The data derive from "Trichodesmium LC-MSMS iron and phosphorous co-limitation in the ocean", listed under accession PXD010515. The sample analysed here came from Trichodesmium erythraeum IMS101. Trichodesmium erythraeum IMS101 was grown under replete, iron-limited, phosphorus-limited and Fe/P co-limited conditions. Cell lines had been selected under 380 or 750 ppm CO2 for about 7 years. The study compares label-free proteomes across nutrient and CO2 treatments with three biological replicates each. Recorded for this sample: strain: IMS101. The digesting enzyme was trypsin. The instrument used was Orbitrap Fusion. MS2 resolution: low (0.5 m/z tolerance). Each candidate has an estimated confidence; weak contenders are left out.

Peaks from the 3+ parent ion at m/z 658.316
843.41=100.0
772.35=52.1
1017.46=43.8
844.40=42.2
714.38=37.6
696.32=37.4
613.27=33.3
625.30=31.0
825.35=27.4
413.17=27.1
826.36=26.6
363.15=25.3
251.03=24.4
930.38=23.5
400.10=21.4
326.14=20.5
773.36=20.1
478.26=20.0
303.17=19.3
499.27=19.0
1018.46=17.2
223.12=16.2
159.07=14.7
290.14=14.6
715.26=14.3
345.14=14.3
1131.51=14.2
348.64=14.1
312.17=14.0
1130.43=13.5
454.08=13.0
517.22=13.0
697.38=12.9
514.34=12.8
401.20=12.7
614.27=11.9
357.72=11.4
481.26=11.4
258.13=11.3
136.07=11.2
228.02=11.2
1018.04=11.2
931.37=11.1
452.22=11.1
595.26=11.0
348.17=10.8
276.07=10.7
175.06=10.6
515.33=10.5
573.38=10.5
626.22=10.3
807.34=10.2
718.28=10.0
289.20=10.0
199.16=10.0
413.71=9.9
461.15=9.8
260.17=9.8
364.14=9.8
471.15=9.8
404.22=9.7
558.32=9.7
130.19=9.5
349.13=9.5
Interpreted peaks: 276.07: y2, 363.15: y3, 478.26: y4, 625.30: y5, 772.35: y6, 930.38: y8, 1017.46: y9, 499.27: b4, 613.27: b5, 714.38: b6, 357.72: b6++, 258.13: y2-H2O, 345.14: y3-H2O, 461.15: y4-NH3, 481.26: b4-H2O, 595.26: b5-H2O, 696.32: b6-H2O, 223.12: a2, 825.35: b7-H2O or y7-H2O, 843.41: y7 or b7, 1130.43: y10 or b10, 614.27: b5 M+1, 626.22: y5 M+1, 715.26: b6 M+1, 773.36: y6 M+1, 931.37: y8 M+1
What it could be: {"HITFNTEISSAFFDSEK": 0.99}
PTMs: none
Bond coverage: 10 of 16
Source protein: Putative flavin-binding monooxygenase (Tery_3824, Q10Y06)
Residues: 105-121
Species: Trichodesmium erythraeum
Precursor neutral mass: 1971.926 Da
Order not shown by the fragments: H1-F4, E7-I8, S10-A11, E16-K17